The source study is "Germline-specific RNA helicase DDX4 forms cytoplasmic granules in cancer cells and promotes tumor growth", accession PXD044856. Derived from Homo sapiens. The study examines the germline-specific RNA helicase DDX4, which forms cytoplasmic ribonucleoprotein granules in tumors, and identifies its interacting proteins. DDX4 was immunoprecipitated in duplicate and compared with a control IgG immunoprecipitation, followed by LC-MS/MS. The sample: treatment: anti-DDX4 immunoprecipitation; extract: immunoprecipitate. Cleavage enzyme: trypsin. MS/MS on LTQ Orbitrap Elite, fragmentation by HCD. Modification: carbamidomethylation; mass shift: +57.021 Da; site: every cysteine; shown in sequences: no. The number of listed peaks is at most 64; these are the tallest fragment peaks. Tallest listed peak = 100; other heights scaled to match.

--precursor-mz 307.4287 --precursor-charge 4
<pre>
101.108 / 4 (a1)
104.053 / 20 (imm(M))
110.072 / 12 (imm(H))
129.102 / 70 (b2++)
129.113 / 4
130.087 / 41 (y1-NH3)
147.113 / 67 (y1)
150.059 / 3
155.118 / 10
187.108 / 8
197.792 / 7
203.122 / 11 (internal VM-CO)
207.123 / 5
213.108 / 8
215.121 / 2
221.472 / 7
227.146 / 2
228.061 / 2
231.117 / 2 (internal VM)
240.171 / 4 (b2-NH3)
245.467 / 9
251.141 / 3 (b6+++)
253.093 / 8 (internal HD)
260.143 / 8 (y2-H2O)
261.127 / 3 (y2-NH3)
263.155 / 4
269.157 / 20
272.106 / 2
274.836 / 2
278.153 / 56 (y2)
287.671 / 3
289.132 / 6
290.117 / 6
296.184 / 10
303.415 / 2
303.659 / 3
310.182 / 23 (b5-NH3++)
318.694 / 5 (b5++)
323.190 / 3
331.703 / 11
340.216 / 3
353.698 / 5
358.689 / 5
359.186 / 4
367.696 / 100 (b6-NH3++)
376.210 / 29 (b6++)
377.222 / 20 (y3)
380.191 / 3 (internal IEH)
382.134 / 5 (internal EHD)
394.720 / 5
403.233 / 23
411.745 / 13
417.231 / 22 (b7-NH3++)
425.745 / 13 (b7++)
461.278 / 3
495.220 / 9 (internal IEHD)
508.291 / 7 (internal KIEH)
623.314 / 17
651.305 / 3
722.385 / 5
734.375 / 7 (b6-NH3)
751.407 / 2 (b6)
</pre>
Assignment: KKIEHDVVMK (99%)
Calculated monoisotopic mass: 1225.6853 Da
Matched intensity: 71%
Protein: Leydig cell tumor 10 kDa protein homolog (C19orf53, Q9UNZ5)
Order not shown by the fragments: I3-H5